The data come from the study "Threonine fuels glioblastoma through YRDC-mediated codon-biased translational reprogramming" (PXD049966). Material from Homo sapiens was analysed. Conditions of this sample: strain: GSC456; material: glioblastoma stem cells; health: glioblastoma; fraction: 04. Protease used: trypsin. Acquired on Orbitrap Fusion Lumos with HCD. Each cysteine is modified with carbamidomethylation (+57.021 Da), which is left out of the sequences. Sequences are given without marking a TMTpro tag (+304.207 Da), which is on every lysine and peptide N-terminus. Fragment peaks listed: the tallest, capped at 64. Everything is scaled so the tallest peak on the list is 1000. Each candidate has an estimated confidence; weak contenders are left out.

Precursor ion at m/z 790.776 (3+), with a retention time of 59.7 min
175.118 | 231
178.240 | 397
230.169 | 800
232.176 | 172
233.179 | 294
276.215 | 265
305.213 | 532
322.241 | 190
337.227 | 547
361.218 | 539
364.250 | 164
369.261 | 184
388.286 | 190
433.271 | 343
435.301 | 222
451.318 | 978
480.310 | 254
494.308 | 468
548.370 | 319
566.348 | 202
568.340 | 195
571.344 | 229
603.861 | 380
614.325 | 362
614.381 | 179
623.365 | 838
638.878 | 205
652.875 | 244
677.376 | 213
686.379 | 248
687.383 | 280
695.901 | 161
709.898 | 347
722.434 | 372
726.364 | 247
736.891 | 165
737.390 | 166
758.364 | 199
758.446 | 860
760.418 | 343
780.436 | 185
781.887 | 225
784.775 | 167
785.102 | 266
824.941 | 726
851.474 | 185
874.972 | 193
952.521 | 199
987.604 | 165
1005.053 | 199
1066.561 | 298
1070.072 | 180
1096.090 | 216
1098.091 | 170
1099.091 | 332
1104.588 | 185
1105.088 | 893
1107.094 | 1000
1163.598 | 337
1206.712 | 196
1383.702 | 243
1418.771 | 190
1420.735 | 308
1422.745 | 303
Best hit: KYSPGYNTEVGDK 0.99
Modifications: only the fixed ones | Calculated mass: 2369.3049 Da | Backbone bonds with an ion: 10 of 12 | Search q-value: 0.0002 | Source protein: NADH dehydrogenase [ubiquinone] 1 alpha subcomplex subunit 10, mitochondrial (NDUFA10, O95299) | Species: Homo sapiens
Identified fragments: {"y1": 451.318, "y2": 566.348, "y3": 623.365, "y4": 722.434, "y5": 851.474, "y6": 952.521, "y7": 1066.561, "y10": 1383.702, "b1^2": 369.261, "b3": 987.604, "b3^2": 494.308, "b5^2": 571.344, "b6^2": 652.875, "b7^2": 709.898, "b8^2": 760.418, "b9^2": 824.941, "prec-18^3": 784.775, "prec-17^3": 785.102, "cleaved tag": 305.213}